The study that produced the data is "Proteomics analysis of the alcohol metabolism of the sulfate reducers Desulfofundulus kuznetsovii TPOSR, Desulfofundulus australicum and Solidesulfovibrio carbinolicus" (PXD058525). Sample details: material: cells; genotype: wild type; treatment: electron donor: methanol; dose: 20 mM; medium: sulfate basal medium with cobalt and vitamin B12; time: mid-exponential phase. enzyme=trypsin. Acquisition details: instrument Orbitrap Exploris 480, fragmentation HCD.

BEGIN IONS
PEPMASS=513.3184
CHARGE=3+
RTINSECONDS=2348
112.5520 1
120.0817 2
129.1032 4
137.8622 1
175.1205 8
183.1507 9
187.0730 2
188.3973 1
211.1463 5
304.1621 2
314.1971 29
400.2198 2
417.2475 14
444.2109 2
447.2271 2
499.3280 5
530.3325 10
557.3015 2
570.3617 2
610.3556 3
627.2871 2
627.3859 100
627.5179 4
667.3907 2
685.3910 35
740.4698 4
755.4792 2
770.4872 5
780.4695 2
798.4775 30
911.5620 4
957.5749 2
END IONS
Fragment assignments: {"y1": 175.1205, "y2": 304.1621, "y3": 417.2475, "y4": 530.3325, "y5": 627.3859, "y5++": 314.1971, "y6": 740.4698, "b5": 499.3280, "b6": 570.3617, "b7": 685.3910, "b8": 798.4775, "b9": 911.5620, "y3-NH3": 400.2198, "y5-NH3": 610.3556, "b8-H2O": 780.4695, "int(LP-CO)": 183.1507, "int(AD)": 187.0730, "int(LP)": 211.1463}
Peptide call: KISAVADLLPILER (99%)
PTMs: none | Calculated monoisotopic mass: 1536.9239 Da | Share of listed intensity explained: 89% | Cleavages seen: 9 of 13 | Observed mass: 1536.933 Da | Stretches of unproven order: K1-V5